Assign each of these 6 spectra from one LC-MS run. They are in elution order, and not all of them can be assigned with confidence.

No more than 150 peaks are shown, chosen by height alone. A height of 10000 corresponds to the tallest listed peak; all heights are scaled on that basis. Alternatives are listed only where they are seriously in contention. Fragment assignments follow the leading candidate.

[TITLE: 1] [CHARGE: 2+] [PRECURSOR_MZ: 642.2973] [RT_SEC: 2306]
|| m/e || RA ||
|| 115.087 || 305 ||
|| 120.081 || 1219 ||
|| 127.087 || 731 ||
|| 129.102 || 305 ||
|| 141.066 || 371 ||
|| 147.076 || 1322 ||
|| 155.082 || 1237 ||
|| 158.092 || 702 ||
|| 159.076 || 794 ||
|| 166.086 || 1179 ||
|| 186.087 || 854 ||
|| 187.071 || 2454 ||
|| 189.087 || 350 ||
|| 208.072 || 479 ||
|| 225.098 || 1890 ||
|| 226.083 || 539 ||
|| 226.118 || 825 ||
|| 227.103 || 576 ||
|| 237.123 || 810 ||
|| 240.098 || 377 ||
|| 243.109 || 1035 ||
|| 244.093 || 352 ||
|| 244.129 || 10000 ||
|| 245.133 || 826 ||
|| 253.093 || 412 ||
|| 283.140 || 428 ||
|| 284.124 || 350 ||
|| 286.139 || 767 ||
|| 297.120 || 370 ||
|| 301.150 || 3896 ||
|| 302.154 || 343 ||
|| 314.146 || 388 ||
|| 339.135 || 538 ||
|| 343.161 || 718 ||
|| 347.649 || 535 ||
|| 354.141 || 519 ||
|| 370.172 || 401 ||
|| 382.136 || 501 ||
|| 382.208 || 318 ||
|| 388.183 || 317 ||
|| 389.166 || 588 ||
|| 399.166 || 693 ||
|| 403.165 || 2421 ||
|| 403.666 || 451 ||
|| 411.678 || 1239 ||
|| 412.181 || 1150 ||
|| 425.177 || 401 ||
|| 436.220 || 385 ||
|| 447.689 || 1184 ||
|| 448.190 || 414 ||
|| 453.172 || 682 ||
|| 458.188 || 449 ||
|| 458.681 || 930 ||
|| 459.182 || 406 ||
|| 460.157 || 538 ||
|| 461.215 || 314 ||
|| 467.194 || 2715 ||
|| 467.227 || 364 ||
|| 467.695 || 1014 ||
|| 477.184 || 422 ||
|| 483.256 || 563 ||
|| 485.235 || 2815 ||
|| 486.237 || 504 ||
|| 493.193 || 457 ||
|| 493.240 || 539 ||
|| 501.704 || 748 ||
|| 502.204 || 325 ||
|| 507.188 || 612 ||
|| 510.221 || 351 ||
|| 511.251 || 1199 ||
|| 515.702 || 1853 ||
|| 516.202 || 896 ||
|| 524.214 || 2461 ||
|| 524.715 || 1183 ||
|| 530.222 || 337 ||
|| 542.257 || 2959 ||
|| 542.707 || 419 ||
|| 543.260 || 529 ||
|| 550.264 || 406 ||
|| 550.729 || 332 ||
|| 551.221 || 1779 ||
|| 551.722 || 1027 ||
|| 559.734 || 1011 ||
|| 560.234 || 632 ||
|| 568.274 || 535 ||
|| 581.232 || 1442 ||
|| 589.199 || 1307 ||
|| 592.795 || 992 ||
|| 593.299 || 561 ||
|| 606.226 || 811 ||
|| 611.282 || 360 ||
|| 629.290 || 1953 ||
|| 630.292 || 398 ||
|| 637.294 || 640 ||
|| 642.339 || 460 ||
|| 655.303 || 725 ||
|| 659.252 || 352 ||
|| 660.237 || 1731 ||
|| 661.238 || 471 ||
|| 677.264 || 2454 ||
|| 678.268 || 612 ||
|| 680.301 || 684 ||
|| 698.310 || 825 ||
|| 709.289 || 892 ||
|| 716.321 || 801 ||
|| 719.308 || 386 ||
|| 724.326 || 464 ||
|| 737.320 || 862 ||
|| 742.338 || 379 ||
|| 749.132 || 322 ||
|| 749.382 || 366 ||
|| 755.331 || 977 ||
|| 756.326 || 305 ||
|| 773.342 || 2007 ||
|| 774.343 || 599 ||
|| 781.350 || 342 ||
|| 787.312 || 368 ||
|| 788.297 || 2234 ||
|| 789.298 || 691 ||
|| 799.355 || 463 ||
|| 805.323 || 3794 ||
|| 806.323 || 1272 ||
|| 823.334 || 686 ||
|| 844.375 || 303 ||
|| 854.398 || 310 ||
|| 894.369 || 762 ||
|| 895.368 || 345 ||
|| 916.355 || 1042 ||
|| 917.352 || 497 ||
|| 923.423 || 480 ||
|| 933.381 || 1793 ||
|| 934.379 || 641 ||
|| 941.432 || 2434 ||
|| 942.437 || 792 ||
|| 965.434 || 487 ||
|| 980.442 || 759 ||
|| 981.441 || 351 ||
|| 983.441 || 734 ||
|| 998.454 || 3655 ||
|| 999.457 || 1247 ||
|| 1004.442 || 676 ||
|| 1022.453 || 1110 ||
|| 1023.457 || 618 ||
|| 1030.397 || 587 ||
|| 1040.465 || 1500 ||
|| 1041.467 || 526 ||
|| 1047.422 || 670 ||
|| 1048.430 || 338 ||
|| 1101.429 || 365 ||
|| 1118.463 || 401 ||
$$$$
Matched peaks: 147.076 = y2 +AG; 244.129 = y3 +P; 301.150 = y4 +G; 388.183 = y5 +S; 485.235 = y6 +P; 542.257 = y7 +G; 629.290 = y8 +S; 226.118 = b3 +APG; 655.303 = b7; 742.338 = b8 +S; 799.355 = b9 +G; 983.441 = b11 +PS; 1040.465 = b12 +G; 283.140 = y4-H2O; 370.172 = y5-H2O; 467.227 = y6-H2O; 611.282 = y8-H2O; 637.294 = b7-H2O; 724.326 = b8-H2O; 781.350 = b9-H2O; 965.434 = b11-H2O; 1022.453 = b12-H2O; 245.133 = y3 13C; 302.154 = y4 13C; 486.237 = y6 13C; 543.260 = y7 13C; 630.292 = y8 13C; 1023.457 = b12-H2O 13C; 1041.467 = b12 13C
Ranked matches: {"APGDKGESGPSGPAG": "firm"}
Mods: none; Elemental formula: C52H82N16O22; Calculated monoisotopic mass: 1282.5790 Da; Precursor mass error: +0.8 ppm; Source protein: Collagen alpha-1(I) chain (COL1A1, P02452); Location: 777-791; Organism: Homo sapiens

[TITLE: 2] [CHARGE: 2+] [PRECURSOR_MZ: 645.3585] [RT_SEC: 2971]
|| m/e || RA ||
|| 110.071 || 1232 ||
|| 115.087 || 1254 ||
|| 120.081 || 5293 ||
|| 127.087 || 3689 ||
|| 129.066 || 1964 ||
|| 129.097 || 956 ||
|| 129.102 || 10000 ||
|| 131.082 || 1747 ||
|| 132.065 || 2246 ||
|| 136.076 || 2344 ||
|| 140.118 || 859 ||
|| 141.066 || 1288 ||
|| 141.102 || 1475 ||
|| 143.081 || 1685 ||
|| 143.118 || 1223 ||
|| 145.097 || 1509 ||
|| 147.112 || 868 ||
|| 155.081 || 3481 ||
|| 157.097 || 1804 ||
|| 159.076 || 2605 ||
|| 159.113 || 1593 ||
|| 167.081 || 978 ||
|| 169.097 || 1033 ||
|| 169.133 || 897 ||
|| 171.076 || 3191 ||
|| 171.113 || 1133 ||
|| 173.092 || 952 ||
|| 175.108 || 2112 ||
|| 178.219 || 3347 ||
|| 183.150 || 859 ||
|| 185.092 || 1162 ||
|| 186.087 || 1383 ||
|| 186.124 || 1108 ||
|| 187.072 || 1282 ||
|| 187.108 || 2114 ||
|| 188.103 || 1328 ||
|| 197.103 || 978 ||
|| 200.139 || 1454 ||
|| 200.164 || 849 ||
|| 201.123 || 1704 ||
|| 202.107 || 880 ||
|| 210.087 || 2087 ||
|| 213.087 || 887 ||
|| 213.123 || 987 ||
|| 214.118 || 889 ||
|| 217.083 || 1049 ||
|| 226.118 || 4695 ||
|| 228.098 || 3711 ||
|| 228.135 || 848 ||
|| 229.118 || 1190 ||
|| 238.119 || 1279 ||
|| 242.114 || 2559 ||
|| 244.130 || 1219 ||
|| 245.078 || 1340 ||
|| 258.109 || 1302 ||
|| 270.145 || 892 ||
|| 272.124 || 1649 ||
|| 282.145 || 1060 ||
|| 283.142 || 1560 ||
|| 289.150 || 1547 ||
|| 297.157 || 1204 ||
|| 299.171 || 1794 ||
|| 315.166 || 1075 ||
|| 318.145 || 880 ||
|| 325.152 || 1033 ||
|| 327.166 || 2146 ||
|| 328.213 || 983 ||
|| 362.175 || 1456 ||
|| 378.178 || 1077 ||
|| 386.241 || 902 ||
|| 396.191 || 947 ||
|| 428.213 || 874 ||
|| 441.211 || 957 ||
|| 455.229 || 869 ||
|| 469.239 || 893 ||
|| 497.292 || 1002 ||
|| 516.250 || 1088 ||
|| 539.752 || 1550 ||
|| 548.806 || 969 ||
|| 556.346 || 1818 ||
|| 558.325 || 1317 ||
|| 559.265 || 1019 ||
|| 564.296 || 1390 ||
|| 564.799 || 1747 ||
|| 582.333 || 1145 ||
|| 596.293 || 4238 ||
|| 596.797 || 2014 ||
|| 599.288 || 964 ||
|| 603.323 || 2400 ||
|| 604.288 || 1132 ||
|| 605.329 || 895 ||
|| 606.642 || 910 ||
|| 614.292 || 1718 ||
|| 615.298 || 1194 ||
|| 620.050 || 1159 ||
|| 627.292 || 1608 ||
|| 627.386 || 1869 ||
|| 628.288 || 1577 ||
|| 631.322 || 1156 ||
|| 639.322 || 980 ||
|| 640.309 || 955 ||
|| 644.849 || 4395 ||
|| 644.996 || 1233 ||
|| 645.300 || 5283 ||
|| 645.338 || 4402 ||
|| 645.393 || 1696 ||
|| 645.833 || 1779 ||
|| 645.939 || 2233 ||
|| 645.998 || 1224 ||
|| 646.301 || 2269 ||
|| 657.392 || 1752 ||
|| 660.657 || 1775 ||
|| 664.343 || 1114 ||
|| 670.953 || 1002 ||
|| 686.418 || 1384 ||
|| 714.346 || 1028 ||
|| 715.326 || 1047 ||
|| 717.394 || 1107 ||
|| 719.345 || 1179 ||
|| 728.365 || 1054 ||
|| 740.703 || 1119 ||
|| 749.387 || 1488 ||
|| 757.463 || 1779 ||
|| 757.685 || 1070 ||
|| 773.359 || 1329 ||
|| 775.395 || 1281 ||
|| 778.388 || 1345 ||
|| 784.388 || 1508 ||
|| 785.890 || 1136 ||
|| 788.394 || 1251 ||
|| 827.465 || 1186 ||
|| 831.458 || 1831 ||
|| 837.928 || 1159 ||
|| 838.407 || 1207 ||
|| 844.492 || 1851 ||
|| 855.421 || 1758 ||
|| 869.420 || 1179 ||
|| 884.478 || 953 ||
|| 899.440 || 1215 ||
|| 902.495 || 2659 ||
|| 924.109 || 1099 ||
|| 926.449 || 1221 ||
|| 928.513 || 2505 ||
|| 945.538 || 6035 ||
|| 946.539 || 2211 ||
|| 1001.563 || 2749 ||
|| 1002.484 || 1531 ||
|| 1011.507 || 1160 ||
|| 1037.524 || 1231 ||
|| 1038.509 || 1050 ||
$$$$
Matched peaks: none
Ranked matches: no peptide assigned

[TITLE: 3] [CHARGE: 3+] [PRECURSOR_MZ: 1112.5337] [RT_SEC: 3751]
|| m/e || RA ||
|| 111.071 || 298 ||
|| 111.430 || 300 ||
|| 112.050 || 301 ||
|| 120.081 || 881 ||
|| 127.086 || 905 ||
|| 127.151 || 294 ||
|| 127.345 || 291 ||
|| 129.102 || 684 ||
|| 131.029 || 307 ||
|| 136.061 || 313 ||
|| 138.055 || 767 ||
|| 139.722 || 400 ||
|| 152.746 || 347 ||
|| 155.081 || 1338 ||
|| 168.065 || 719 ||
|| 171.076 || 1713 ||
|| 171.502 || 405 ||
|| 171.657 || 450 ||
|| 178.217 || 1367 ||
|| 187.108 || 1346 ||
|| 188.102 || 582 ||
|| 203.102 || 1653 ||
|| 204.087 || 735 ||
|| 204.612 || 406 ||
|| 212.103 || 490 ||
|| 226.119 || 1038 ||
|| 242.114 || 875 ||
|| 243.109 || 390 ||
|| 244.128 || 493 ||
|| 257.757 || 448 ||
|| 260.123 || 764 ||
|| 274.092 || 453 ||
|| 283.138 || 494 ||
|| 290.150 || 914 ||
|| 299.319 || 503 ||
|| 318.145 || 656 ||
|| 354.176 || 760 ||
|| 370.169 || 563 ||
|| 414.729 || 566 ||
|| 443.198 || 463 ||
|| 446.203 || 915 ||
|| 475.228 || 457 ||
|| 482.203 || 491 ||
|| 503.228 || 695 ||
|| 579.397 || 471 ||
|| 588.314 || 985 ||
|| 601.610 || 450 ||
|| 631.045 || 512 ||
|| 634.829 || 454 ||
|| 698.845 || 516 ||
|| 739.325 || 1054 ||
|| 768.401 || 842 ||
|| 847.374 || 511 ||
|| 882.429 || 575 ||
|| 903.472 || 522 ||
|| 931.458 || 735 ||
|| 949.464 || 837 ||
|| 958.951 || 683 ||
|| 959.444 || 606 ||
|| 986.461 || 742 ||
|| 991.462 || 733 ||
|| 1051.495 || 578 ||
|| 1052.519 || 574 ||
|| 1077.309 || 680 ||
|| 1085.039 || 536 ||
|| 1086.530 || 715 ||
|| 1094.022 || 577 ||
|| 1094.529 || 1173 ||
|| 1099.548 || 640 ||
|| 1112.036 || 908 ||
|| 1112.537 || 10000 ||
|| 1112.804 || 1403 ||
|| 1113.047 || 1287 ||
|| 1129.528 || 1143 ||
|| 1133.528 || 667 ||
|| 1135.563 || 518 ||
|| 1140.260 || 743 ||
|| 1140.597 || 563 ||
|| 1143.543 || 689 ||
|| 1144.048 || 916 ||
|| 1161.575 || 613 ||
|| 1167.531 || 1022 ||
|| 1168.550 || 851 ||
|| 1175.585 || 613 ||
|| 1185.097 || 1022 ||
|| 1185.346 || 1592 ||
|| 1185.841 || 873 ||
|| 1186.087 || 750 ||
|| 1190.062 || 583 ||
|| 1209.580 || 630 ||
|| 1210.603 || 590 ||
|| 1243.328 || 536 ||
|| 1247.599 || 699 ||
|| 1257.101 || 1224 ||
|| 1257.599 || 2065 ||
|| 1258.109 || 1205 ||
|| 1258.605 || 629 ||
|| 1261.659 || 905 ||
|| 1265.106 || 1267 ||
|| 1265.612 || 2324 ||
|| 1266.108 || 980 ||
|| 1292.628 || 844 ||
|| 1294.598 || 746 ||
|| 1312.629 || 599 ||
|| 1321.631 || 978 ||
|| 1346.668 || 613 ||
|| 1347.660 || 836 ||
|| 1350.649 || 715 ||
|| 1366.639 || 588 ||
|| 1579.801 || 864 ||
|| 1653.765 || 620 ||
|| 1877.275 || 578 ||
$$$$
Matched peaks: none
Ranked matches: none found

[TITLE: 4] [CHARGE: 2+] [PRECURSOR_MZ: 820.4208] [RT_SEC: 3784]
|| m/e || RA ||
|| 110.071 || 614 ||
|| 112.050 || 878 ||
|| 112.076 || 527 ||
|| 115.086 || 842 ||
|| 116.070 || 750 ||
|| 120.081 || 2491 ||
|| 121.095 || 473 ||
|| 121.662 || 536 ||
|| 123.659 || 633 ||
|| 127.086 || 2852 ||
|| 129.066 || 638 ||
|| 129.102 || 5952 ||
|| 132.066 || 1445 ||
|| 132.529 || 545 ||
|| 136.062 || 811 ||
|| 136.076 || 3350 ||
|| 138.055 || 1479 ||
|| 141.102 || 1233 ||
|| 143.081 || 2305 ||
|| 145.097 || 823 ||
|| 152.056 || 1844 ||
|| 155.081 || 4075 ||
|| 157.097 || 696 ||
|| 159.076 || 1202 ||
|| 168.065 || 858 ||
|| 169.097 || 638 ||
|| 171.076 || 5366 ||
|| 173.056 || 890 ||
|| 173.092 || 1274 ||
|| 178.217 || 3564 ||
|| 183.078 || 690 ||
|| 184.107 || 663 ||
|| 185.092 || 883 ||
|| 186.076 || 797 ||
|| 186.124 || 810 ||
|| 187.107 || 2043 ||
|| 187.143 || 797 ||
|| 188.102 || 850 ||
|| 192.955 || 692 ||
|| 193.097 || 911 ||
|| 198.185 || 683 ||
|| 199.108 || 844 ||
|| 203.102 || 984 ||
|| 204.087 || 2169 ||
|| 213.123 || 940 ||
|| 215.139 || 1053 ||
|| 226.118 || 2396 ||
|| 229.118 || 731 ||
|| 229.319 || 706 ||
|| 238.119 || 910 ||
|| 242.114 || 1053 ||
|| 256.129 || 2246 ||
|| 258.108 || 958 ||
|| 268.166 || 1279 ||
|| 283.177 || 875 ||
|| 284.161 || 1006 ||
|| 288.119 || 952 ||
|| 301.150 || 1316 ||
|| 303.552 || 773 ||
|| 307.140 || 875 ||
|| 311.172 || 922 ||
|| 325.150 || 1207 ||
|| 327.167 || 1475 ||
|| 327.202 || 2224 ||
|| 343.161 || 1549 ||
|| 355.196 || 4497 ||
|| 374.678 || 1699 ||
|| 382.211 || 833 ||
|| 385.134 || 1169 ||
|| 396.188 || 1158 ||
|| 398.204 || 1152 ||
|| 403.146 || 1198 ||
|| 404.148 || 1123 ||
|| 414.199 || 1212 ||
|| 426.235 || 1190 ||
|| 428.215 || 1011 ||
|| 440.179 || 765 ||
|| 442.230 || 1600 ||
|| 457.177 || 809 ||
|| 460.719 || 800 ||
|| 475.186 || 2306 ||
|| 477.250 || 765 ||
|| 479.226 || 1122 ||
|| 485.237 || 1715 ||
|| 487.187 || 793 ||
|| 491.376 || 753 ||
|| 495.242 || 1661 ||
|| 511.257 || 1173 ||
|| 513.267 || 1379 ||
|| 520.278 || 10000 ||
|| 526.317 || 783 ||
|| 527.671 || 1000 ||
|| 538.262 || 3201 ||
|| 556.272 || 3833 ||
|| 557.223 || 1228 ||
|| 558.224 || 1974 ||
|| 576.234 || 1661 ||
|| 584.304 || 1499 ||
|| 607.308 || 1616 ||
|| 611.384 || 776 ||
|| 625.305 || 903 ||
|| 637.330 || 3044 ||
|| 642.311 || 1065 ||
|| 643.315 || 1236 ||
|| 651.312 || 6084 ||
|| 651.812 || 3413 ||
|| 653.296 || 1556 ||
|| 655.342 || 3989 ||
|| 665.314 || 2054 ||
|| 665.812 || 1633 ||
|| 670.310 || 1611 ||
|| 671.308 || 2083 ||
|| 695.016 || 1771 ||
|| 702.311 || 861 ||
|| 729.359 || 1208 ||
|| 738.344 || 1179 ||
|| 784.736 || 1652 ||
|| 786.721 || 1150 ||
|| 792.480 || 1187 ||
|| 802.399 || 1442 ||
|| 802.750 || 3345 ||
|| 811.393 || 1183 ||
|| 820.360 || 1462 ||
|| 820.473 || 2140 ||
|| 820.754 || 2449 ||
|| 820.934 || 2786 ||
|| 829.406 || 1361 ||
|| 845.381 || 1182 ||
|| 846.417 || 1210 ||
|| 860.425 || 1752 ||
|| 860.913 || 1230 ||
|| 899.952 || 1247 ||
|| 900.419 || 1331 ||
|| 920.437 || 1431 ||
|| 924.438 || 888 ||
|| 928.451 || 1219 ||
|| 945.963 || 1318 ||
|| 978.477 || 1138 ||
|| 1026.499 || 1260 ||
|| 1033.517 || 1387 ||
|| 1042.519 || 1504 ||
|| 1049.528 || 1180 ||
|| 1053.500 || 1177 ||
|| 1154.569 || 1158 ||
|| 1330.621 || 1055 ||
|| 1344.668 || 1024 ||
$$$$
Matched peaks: none
Ranked matches: unknown

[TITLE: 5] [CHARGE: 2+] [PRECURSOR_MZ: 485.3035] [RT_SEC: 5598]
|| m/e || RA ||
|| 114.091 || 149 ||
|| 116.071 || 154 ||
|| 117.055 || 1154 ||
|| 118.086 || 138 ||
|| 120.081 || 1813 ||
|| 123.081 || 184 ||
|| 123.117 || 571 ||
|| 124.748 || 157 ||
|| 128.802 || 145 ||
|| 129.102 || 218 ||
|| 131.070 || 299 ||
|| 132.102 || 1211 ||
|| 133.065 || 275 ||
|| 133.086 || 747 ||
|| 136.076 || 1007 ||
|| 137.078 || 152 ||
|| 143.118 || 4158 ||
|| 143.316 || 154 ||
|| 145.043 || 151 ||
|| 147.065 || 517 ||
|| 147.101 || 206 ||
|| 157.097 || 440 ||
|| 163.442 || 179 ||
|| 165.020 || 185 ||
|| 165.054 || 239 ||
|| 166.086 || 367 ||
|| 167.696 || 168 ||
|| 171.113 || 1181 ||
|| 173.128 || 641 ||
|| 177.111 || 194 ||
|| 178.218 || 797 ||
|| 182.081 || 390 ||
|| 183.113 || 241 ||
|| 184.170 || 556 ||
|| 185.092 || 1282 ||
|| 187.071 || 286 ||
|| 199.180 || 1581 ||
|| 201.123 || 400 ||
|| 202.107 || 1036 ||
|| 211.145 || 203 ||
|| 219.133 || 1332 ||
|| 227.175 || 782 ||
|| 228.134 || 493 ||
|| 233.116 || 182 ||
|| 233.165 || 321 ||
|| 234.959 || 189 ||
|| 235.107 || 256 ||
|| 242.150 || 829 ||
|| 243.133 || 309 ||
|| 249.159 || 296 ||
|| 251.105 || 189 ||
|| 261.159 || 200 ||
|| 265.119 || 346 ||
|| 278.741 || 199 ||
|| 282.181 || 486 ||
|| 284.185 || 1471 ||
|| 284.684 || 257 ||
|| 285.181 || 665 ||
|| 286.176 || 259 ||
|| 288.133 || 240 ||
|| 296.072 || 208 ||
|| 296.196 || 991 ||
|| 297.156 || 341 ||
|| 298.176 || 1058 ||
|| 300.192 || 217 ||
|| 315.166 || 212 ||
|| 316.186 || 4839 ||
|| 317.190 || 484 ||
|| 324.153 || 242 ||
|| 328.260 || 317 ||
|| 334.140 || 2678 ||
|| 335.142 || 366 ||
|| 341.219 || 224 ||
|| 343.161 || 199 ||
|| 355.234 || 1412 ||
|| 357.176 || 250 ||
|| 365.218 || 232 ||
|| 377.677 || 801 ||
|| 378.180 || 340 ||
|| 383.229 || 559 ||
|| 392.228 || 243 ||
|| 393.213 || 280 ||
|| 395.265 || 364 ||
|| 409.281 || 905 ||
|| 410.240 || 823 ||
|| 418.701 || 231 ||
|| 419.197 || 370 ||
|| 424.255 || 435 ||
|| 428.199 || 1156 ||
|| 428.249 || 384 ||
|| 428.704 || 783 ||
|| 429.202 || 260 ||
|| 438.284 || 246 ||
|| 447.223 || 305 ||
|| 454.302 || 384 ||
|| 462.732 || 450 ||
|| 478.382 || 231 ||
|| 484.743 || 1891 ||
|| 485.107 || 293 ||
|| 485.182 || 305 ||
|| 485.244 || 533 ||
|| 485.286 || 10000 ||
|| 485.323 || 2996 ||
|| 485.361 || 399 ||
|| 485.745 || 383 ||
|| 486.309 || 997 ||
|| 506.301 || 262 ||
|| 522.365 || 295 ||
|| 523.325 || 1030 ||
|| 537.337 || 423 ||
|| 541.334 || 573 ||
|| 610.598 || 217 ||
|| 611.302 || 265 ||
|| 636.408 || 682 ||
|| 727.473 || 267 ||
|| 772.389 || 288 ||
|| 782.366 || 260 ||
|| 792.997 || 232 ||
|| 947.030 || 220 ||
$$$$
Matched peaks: 132.102 = y1 +L; 219.133 = y2 +S; 316.186 = y3 +P; 227.175 = b2 +IL; 355.234 = b3 +Q; 454.302 = b4 +V; 541.334 = b5 +S; 114.091 = y1-H2O; 201.123 = y2-H2O; 298.176 = y3-H2O; 523.325 = b5-H2O; 636.408 = b6-H2O; 199.180 = a2; 282.181 = internal-VSI-H2O; 297.156 = internal-QVS-H2O; 300.192 = internal-VSI; 315.166 = internal-QVS; 341.219 = internal-LQV; 428.249 = internal-LQVS; 317.190 = y3 13C
Ranked matches: {"ILQVSIPSL": "firm"}
Mods: none; Elemental formula: C45H80N10O13; Calculated monoisotopic mass: 968.5906 Da; Precursor mass error: +1.9 ppm; Source protein: Liprin-beta-1 (PPFIBP1, Q86W92); Location: 404-412; Organism: Homo sapiens

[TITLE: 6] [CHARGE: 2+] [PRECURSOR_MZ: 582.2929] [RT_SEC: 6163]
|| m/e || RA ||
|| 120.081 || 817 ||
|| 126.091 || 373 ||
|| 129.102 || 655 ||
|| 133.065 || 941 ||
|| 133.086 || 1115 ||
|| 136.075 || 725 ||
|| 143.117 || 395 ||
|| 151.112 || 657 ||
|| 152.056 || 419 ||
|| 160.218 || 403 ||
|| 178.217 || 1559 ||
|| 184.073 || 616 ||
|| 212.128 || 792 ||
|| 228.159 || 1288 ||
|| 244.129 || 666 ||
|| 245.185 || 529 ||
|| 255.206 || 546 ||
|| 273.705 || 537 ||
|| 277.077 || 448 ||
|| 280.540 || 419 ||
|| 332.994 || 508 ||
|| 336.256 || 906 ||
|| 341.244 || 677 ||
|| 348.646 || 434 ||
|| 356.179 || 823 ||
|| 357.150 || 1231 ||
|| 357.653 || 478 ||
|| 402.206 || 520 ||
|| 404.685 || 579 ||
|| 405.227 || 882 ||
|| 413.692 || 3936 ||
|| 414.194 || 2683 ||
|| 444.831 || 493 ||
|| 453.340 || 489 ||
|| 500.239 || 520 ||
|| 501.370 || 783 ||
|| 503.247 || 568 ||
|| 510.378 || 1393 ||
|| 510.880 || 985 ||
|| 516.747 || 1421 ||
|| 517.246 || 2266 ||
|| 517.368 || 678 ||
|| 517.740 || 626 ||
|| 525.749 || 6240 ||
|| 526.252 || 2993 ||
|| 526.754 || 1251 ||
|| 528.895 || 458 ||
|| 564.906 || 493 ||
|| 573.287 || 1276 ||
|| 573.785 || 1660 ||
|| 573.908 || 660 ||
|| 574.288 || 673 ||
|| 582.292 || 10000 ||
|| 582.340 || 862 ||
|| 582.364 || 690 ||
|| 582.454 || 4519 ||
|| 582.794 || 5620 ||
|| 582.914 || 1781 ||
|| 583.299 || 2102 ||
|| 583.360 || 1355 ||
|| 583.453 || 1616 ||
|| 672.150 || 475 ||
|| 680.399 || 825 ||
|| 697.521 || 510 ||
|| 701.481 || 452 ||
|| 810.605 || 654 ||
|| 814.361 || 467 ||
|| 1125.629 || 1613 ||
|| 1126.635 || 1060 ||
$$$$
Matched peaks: none
Ranked matches: no peptide assigned

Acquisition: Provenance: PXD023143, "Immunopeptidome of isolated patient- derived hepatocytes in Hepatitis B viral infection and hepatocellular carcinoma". The sample originates from Homo sapiens. Conditions of this sample: extract: HLA-I bound peptides (immunoprecipitation). The experiment did not involve protease digestion of the sample. Which instrument and fragmentation? Orbitrap Fusion Lumos and HCD.